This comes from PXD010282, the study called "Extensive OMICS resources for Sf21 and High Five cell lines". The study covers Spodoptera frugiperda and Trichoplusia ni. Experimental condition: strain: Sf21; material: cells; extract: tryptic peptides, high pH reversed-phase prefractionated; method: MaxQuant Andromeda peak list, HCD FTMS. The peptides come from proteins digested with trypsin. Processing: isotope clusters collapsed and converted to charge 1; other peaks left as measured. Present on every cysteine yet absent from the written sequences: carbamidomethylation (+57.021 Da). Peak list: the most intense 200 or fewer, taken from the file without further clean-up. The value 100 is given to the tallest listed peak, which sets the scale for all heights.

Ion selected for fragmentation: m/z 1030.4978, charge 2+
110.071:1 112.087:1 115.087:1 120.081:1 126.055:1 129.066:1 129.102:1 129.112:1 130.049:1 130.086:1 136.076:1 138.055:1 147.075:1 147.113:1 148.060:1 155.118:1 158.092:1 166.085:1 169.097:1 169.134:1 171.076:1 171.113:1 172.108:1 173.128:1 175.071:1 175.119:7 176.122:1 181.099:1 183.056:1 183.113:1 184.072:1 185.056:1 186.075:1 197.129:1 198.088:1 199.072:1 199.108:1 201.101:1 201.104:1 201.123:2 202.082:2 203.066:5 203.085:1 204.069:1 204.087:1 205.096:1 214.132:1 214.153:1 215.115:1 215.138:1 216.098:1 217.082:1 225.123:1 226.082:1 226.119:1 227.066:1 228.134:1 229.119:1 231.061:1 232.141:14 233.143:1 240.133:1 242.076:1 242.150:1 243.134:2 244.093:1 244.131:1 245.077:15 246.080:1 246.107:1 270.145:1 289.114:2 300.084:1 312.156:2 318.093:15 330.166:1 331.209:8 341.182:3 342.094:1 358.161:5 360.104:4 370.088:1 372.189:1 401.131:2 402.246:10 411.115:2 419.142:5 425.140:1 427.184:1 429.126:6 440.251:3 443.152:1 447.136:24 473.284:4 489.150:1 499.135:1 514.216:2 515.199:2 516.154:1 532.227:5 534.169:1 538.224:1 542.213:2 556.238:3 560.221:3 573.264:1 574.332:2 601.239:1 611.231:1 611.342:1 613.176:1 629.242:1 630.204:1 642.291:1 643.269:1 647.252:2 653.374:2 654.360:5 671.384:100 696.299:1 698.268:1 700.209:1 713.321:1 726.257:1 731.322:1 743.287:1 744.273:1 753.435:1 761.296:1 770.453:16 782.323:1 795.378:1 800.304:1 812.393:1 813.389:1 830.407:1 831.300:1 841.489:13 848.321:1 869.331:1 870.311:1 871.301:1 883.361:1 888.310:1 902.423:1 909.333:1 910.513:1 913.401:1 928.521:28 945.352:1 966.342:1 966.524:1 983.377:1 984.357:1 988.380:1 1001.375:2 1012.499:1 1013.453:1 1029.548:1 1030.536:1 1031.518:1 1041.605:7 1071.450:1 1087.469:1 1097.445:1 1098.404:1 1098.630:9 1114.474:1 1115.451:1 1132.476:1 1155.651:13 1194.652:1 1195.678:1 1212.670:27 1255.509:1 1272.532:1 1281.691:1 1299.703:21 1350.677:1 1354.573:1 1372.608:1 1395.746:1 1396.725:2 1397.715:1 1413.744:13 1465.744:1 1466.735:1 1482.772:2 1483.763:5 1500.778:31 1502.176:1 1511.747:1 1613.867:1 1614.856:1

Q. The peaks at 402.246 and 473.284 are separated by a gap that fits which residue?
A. The residue matching the gap of 71.038 is alanine (A), residue mass 71.037.

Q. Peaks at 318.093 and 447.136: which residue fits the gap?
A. Gap 129.043: glutamate (E), residue mass 129.043.

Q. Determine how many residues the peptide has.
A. 22 residues.

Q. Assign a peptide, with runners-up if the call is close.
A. SDDEISNSGGGLSAVPTAAVGR, 99%

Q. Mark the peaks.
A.
m/z 175.119: y1
m/z 232.141: y2
m/z 331.209: y3
m/z 402.246: y4
m/z 473.284: y5
m/z 574.332: y6
m/z 671.384: y7
m/z 770.453: y8
m/z 841.489: y9
m/z 928.521: y10
m/z 1041.605: y11
m/z 1098.630: y12
m/z 1155.651: y13
m/z 1212.670: y14
m/z 1299.703: y15
m/z 1413.744: y16
m/z 1500.778: y17
m/z 1613.867: y18
m/z 203.066: b2
m/z 318.093: b3
m/z 447.136: b4
m/z 560.221: b5
m/z 647.252: b6
m/z 761.296: b7
m/z 848.321: b8
m/z 1132.476: b12
m/z 158.092: y1-NH3
m/z 214.132: y2-H2O
m/z 215.115: y2-NH3
m/z 653.374: y7-H2O
m/z 654.360: y7-NH3
m/z 910.513: y10-H2O
m/z 1194.652: y14-H2O
m/z 1281.691: y15-H2O
m/z 1395.746: y16-H2O
m/z 1396.725: y16-NH3
m/z 1482.772: y17-H2O
m/z 1483.763: y17-NH3
m/z 185.056: b2-H2O
m/z 300.084: b3-H2O
m/z 429.126: b4-H2O
m/z 542.213: b5-H2O
m/z 629.242: b6-H2O
m/z 743.287: b7-H2O
m/z 744.273: b7-NH3
m/z 831.300: b8-NH3
m/z 945.352: b10-NH3
m/z 1001.375: b11-H2O
m/z 1114.474: b12-H2O
m/z 1115.451: b12-NH3
m/z 1272.532: b14-H2O
m/z 175.071: a2
m/z 419.142: a4
m/z 532.227: a5
m/z 169.134: int. VP-CO
m/z 171.113: int. GL
m/z 173.128: int. IS-CO
m/z 181.099: int. PT-H2O
m/z 183.113: int. IS-H2O
m/z 184.072: int. SN-H2O
m/z 197.129: int. VP
m/z 199.108: int. PT
m/z 201.123: int. IS
m/z 202.082: int. SN
m/z 215.138: int. EI-CO
m/z 217.082: int. DE-CO
m/z 225.123: int. EI-H2O
m/z 226.119: int. TAA-H2O
m/z 227.066: int. DE-H2O
m/z 228.134: int. GGL
m/z 231.061: int. DD
m/z 242.150: int. AAV
m/z 243.134: int. EI
m/z 244.131: int. TAA
m/z 245.077: int. DE
m/z 270.145: int. PTA
m/z 289.114: int. SNS
m/z 312.156: int. EIS-H2O
m/z 330.166: int. EIS
m/z 341.182: int. PTAA
m/z 342.094: int. DDE-H2O
m/z 358.161: int. DEI
m/z 360.104: int. DDE
m/z 440.251: int. PTAAV
m/z 112.087: imm. R-NH3
m/z 176.122: y1 isotope
m/z 203.085: int. SN isotope
m/z 204.069: b2 isotope
m/z 233.143: y2 isotope
m/z 246.080: int. DE isotope

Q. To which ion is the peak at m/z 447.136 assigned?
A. What appears at m/z 447.136 is b4, namely the first 4 residues (SDDE), charge 1+.

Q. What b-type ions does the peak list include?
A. b2, b3, b4, b5, b6, b7, b8 and b12.

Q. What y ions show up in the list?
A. y1, y2, y3, y4, y5, y6, y7, y8, y9, y10, y11, y12, y13, y14, y15, y16, y17 and y18.

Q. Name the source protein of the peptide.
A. Alpha-tubulin N-acetyltransferase (LOC118276005, A0A9R0DE71, Spodoptera frugiperda), residues 195 to 216 (not unique: other genes encoding it, 1).